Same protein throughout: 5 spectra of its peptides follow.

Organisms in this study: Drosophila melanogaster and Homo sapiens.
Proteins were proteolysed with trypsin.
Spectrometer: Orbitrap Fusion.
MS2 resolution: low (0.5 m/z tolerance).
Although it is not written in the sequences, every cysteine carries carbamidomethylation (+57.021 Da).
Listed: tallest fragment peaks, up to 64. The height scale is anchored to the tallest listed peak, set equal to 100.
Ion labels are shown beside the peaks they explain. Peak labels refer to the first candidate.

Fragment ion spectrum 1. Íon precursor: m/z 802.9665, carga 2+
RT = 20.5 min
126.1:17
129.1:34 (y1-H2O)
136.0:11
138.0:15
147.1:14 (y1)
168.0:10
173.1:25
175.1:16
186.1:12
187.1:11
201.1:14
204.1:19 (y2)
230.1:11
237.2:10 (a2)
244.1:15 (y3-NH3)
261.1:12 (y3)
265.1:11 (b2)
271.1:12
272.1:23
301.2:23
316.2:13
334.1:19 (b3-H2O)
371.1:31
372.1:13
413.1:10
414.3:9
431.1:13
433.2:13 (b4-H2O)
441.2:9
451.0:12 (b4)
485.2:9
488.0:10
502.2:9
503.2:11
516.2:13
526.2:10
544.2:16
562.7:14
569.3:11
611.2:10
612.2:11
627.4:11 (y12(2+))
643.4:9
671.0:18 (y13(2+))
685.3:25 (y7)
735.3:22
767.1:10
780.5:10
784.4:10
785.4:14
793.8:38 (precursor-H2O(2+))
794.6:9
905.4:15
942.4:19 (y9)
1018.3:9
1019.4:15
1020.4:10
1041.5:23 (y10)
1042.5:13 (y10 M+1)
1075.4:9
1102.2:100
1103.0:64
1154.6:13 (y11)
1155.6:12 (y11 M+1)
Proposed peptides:
* YTSVIVEKPLTIGGK | confident, 99%

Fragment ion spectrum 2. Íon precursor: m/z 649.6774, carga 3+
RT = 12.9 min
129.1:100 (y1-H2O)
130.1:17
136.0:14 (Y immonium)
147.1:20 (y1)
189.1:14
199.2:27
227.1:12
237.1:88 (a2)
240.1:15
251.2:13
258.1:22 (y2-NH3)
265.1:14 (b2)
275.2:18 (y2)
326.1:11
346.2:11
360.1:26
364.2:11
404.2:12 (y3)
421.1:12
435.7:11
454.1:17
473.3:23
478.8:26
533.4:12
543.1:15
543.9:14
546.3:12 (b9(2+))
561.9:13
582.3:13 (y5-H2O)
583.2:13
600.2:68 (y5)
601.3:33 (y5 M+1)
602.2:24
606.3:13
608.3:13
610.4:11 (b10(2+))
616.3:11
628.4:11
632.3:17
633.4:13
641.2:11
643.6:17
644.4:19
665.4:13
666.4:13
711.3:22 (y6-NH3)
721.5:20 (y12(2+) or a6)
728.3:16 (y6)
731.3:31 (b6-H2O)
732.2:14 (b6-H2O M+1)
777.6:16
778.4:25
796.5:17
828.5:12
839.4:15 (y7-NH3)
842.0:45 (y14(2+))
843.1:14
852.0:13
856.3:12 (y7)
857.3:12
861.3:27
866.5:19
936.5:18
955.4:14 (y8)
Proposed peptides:
* TYKLDKDQVQQPVEQK | confident, 99%

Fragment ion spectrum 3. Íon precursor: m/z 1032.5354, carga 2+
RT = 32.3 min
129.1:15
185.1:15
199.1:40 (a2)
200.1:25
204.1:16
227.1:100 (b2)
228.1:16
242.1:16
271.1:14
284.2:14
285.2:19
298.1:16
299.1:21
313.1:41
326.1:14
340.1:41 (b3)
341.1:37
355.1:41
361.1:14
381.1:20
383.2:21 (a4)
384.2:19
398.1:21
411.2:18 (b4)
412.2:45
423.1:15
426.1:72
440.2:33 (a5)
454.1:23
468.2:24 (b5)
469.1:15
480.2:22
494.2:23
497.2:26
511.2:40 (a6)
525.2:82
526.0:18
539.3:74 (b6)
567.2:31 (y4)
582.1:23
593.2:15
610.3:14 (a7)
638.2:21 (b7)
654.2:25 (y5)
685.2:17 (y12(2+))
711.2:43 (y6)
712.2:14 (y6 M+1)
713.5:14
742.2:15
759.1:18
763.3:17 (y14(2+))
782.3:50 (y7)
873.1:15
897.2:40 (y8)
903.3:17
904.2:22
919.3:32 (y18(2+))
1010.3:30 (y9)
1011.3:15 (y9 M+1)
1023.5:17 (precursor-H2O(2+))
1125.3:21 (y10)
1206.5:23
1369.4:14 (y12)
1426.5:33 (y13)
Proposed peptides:
* ILLAGAVGPFDLDAGSYEQK | confident, 99%

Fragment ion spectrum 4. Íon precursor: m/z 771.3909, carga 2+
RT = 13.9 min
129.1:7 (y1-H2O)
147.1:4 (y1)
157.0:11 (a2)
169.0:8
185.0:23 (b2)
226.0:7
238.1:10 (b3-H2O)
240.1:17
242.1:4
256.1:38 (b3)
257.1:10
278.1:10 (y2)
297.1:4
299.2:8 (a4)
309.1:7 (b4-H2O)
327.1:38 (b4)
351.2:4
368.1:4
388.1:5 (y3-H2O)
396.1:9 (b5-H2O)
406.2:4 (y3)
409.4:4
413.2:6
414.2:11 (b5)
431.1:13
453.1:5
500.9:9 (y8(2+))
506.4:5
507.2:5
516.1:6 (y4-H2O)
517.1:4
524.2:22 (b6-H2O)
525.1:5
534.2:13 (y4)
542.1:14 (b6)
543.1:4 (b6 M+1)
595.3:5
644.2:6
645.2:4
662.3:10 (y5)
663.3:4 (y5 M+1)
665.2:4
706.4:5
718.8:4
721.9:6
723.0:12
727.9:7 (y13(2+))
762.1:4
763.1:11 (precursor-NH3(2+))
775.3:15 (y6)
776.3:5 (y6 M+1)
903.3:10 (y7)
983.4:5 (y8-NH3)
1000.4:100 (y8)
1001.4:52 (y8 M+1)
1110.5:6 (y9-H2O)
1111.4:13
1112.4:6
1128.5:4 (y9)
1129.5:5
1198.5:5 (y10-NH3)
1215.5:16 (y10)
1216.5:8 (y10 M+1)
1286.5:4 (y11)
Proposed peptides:
* SPAASQPQLQQQMK | confident, 99%

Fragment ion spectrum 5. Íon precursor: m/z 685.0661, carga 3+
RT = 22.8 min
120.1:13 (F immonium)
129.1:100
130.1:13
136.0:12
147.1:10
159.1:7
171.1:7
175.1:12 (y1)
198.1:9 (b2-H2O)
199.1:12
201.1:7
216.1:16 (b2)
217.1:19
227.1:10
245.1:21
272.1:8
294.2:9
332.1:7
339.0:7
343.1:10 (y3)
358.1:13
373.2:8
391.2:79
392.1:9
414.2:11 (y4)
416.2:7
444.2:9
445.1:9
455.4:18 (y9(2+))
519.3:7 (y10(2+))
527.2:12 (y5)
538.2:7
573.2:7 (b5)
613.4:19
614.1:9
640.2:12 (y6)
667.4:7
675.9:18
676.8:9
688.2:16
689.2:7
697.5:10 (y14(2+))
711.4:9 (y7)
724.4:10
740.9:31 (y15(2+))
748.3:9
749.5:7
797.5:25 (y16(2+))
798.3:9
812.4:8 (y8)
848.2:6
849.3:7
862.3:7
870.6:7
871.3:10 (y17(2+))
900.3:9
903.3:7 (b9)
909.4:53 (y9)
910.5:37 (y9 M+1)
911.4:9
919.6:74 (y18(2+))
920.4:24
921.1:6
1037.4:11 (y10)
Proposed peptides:
* SKPFLSGADIKPTALIAPAR | confident, 99%

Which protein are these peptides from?
Hat-trick, isoform D (htk, Q9VWP5, Drosophila melanogaster).